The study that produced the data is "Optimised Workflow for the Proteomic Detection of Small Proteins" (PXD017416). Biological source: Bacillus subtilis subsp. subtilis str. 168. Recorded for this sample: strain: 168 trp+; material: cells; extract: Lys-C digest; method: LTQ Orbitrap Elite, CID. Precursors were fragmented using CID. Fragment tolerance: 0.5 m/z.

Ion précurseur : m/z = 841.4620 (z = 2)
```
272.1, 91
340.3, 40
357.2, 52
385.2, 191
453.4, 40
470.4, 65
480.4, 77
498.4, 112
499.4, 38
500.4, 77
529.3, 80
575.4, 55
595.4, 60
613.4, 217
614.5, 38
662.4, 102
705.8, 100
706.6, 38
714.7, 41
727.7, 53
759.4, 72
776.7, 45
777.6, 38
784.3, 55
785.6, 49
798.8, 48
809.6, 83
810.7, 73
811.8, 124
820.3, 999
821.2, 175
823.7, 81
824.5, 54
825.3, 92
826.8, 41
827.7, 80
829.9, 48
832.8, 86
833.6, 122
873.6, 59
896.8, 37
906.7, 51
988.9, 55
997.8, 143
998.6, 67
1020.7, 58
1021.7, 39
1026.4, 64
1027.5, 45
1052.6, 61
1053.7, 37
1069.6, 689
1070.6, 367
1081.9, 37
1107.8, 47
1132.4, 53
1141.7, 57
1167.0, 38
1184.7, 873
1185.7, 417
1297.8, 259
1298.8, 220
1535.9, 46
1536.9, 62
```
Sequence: TGLLIDPYFSGTK[+43.0058]VK
Chance of being right: 0.85
Other possibilities: none found
Monoisotopic mass: 1680.9087 Da
Protein's organism: Bacillus subtilis
Order not shown by the fragments: T1-L3, P7-Y8, G11-V14
Matched peaks: 575.4 (y5+), 662.4 (y6+), 809.6 (y7+), 1069.6 (y9+), 1184.7 (y10+), 1297.8 (y11+), 705.8 (y12++), 272.1 (b3+), 385.2 (b4+), 498.4 (b5+), 613.4 (b6+), 873.6 (b8+), 1020.7 (b9+), 1107.8 (b10+), 1535.9 (b14+), 500.4 (y4-H2O+), 1052.6 (y9-NH3+), 480.4 (b5-H2O+), 595.4 (b6-H2O+), 357.2 (a4+), 470.4 (a5+), 832.8 (parent-H2O++), 499.4 (b5+ isotope), 614.5 (b6+ isotope), 1021.7 (b9+ isotope), 1053.7 (y9-NH3+ isotope), 1070.6 (y9+ isotope), 1185.7 (y10+ isotope), 1298.8 (y11+ isotope)